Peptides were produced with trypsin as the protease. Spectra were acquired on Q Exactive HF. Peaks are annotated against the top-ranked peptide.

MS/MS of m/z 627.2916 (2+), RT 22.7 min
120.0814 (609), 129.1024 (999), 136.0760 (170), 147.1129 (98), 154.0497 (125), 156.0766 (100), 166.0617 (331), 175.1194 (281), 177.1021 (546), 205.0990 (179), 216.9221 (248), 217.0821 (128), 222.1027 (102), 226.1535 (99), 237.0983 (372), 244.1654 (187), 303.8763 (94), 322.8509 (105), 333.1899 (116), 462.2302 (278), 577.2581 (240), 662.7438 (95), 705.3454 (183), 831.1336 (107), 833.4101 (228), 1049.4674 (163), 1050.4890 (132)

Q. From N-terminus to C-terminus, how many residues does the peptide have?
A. 12 residues long.

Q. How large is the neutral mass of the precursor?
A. The m/z less the proton mass (1.00728), all multiplied by 2, is 1252.569 Da.

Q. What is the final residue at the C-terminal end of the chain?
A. Arginine (R)

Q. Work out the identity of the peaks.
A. 120.0814 = imm(F); 175.1194 = y1; 177.1021 = a2; 205.0990 = b2; 217.0821 = int SE; 333.1899 = y3; 462.2302 = y4; 577.2581 = y5; 705.3454 = y6; 833.4101 = y8; 1049.4674 = y10

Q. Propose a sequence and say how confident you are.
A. GFSEGAKDEASR, probability 99%